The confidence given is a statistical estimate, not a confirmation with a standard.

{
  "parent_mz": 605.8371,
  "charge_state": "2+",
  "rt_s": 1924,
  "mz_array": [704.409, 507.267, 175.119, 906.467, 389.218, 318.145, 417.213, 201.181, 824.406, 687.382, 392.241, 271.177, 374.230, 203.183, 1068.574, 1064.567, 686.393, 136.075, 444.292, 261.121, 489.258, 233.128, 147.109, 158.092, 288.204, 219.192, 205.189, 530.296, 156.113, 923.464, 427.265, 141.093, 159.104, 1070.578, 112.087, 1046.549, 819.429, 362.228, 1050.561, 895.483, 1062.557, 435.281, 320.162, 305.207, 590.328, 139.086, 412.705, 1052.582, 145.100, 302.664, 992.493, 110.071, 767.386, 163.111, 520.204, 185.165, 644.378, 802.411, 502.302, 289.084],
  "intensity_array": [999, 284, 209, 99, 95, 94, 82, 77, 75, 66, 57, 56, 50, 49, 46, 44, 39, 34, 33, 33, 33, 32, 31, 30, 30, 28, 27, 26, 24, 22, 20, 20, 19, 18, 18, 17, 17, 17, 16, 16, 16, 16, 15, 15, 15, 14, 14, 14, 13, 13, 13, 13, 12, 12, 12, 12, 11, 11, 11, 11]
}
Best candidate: (itraq8)-SDPYGVIR
Estimated confidence: 0.99
Runners-up: none in contention
Formula: C47[13C]7H87N14[15N]O16
Precursor mass error: -5.3 ppm
Explained intensity: 72%
Bonds covered: 6 of 7
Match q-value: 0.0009
Neutral mass: 1209.660 Da
Stretches of unproven order: P3-Y4
Peaks accounted for:
  112.087 immonium R-NH3
  136.075 immonium Y
  158.092 y1-NH3
  175.119 y1
  233.128 PY-CO internal
  261.121 PY internal
  271.177 y2-NH3
  288.204 y2
  318.145 PYG internal
  320.162 YGV internal
  392.241 b1
  417.213 PYGV internal
  427.265 y4-NH3
  444.292 y4
  489.258 b2-H2O
  507.267 b2
  530.296 PYGVI internal
  590.328 y5-NH3
  687.382 y6-NH3
  704.409 y6
  767.386 b4
  802.411 y7-NH3
  819.429 y7
  824.406 b5
  895.483 a6
  923.464 b6

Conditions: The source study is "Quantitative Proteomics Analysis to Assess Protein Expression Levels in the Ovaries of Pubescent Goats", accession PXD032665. This sample is of Capra hircus origin. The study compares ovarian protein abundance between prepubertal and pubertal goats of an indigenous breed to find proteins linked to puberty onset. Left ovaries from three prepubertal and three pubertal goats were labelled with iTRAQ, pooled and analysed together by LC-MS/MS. Conditions of this sample: strain: Anhui white goat; material: ovary; itraq mix: prepubertal and pubertal ovaries. Peptides were produced with trypsin as the protease. The instrument used was Q Exactive HF.